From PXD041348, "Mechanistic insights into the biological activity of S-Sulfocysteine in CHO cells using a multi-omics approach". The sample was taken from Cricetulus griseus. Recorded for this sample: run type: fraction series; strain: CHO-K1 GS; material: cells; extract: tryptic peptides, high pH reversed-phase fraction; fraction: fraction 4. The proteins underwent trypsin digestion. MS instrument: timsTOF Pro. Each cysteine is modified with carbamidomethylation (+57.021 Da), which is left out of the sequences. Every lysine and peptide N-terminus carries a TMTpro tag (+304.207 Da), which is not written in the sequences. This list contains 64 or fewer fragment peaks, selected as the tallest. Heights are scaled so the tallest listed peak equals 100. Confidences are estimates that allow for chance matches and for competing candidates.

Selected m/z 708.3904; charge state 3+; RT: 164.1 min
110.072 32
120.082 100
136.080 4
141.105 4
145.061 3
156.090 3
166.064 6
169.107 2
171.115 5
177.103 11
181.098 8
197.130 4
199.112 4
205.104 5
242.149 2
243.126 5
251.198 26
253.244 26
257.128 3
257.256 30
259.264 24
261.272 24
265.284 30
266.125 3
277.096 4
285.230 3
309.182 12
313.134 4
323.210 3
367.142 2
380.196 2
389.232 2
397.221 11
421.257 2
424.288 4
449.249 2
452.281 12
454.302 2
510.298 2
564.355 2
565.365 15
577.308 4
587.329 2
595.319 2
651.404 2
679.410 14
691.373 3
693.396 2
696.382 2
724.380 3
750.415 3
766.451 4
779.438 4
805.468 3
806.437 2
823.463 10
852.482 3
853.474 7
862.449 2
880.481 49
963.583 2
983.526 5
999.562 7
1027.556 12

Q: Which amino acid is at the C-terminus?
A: L/I = leucine or isoleucine.

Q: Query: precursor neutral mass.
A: 2122.149 Da, which is the difference m/z − 1.00728 multiplied by 3.

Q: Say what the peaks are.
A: {"y3": 397.221, "y3 2+": 199.112, "y4": 510.298, "y7": 779.438, "y9": 983.526, "b1": 452.281, "b2": 565.365, "b3": 679.410, "b4": 766.451, "b5": 823.463, "b6": 880.481, "b7": 1027.556, "y2-H2O": 242.149, "y3-NH3": 380.196, "y6-NH3": 691.373, "b5-NH3": 806.437, "a1": 424.288, "a3": 651.404, "a6": 852.482, "internal-SG": 145.061, "internal-HQ": 266.125, "internal-PTIH": 449.249, "internal-PTIHQ": 577.308, "H immonium": 110.072, "F immonium": 120.082}

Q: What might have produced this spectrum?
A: {"FLNSGGFIGFAPTIHQI": 0.99}

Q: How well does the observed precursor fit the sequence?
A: Since the calculated m/z is 708.3918, the error works out to -2.0 ppm.

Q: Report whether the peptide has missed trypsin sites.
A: There are none.

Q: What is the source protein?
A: procollagen-lysine 5-dioxygenase (A0A8C2MCH2), residues 167 to 183 (other genes whose proteins hold it: 1).

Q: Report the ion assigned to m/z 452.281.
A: m/z 452.281 is labelled b1, which refers to the first residue (F), charge 1+.